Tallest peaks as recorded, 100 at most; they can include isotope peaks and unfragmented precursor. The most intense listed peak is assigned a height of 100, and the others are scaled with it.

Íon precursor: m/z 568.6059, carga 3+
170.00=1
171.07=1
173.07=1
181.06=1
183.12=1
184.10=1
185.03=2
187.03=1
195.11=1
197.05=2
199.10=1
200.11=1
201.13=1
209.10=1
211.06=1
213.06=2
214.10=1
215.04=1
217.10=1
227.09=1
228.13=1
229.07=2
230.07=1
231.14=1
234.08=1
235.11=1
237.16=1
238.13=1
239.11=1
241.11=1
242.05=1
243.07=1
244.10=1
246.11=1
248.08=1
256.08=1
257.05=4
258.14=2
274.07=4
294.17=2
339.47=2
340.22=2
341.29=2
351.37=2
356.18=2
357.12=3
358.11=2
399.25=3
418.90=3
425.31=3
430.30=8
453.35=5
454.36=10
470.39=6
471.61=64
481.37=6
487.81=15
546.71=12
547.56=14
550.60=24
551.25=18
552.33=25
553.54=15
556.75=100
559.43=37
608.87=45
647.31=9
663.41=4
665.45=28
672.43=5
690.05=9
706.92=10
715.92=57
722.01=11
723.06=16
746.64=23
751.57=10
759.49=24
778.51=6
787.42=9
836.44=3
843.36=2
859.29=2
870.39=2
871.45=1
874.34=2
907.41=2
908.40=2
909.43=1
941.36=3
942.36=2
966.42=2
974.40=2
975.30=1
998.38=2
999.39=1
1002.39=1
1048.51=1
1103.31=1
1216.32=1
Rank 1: WSTIIEN[Deamidated]NFQEGHK, 0.80; or WSTIIENN[Deamidated]FQEGHK, 0.10; or WSTIIENNFQ[Deamidated]EGHK, 0.10
Protein match: Interferon-induced GTP-binding protein Mx1 (MX1, P20591) | Protein's organism: Homo sapiens
Fragment ions, assuming the first: b(8)-H2O(2+) or y(12)-H2O(3+) (471.61), y(12)(2+) (715.92), y(10)(2+) (608.87), y(11)(2+) (665.45), y(9)(2+) (552.33), y(13)(2+) (759.49), y(8)(2+) (487.81), y(12)-H2O(2+) (706.92), y(7)(2+) (430.30), y(4)-NH3 (453.35), b(2) (274.07), b(3)-H2O (357.12), b(8)-H2O (941.36), y(7) (859.29), b(8)-H2O iso1 (942.36)

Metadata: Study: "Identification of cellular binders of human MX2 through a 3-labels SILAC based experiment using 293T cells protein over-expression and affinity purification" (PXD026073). The sample derives from Homo sapiens. Sample details: strain: 293T; material: cell lysate; extract: streptavidin affinity purification. Protein cleavage by trypsin. Instrument = LTQ Orbitrap Velos. Expect fragment mass errors of up to 0.5 m/z.